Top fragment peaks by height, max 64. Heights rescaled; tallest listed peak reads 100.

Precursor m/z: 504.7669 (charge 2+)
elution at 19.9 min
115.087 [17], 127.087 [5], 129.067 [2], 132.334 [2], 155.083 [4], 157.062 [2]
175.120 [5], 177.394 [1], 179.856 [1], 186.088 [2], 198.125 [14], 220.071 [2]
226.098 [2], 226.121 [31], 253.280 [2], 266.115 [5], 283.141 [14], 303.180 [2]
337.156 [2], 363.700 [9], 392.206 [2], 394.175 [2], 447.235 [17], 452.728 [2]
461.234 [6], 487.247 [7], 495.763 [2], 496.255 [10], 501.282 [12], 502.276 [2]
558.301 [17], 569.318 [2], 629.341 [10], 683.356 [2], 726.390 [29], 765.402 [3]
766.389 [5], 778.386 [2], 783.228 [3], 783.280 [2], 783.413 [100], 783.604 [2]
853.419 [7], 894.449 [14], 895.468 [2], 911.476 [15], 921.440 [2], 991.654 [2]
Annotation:
175.120 y1 +R
303.180 y3 +GA
501.282 y5 +PT
558.301 y6 +G
629.341 y7 +A
726.390 y8 +P
363.700 y8++
783.413 y9 +G
392.206 y9++
911.476 y10 +Q
226.121 b2 +PQ
283.141 b3 +G
765.402 y9-H2O
766.389 y9-NH3
894.449 y10-NH3
447.235 y10-H2O++
266.115 b3-NH3
198.125 a2
495.763 prec-H2O++
496.255 prec-NH3++
127.087 int GP-CO
129.067 int AG
155.083 int GP
186.088 int QG
Best candidate: PQGPAGPTGAR
Certainty: 99%
Could also be: none found
Mods: none; Precursor mass error: +4.4 ppm; Share of listed intensity explained: 82%; Backbone bonds with an ion: 8 of 10; Organism: Pogona vitticeps; Precursor neutral mass: 1007.519 Da

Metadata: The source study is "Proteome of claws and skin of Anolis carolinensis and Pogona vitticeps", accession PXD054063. Species listed for the study: Anolis carolinensis and Pogona vitticeps. Protease used: trypsin. Which instrument and fragmentation? Orbitrap Exploris 480 and HCD.